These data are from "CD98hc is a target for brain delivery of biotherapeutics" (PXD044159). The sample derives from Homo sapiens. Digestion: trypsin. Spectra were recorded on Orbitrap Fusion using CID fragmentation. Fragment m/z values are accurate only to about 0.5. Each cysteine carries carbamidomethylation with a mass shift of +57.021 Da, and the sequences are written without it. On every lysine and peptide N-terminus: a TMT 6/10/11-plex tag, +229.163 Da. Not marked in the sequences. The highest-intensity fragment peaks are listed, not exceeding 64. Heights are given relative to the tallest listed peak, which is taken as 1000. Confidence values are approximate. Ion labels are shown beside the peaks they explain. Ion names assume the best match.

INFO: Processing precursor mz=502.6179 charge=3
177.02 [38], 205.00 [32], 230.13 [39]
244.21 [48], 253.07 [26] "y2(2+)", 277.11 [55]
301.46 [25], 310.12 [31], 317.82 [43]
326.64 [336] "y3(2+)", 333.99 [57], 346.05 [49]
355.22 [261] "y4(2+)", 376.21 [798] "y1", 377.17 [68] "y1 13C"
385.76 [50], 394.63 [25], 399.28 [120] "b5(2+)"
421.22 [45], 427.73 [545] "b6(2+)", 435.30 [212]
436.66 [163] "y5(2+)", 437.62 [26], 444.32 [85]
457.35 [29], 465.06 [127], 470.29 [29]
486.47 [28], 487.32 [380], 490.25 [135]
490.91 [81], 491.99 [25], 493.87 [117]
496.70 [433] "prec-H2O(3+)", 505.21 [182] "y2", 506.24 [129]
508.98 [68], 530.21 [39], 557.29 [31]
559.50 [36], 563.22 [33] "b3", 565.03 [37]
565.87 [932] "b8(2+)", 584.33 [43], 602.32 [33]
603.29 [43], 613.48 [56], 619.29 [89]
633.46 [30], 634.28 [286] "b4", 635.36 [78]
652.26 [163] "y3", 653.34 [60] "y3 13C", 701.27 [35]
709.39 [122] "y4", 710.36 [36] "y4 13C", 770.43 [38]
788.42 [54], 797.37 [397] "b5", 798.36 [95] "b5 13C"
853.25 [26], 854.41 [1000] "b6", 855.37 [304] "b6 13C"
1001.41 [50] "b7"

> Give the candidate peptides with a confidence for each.
GIYAYGFEK
How sure: 0.90
Alternative assignments: LFYFSNEK 0.05
The evidence is split between these peptides.